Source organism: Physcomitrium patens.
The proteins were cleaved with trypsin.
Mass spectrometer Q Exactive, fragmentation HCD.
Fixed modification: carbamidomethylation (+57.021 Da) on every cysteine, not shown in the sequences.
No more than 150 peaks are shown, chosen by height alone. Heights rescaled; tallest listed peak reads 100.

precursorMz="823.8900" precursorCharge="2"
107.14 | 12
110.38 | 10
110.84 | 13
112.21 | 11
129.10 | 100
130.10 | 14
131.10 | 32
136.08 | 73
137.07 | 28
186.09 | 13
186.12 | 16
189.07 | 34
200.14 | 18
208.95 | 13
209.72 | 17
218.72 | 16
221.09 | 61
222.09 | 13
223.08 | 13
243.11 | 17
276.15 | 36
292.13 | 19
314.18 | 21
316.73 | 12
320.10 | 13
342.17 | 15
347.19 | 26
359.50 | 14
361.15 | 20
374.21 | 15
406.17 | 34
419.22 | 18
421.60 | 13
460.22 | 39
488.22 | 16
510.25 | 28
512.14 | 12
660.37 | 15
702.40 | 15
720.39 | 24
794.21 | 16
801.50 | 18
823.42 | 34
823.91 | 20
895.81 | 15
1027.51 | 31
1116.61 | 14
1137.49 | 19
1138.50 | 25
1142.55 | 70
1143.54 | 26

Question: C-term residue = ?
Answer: Glutamate, symbol E.

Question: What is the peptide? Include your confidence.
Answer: YGANVDGYSPIYAKE
Estimated confidence: confident, 99%

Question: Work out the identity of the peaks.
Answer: 136.08 -> imm(Y), 221.09 -> b2, 243.11 -> internal GAN, 276.15 -> y2, 292.13 -> b3, 342.17 -> internal GANV, 347.19 -> y3, 374.21 -> internal PIY, 406.17 -> b4, 488.22 -> b5-NH3, 510.25 -> y4, 720.39 -> y6, 1027.51 -> y9, 1142.55 -> y10, 1143.54 -> y10 13C

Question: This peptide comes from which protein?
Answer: Photosystem II 10 kDa polypeptide, chloroplastic (LOC112278450, A9S7M9), residues 91 to 105.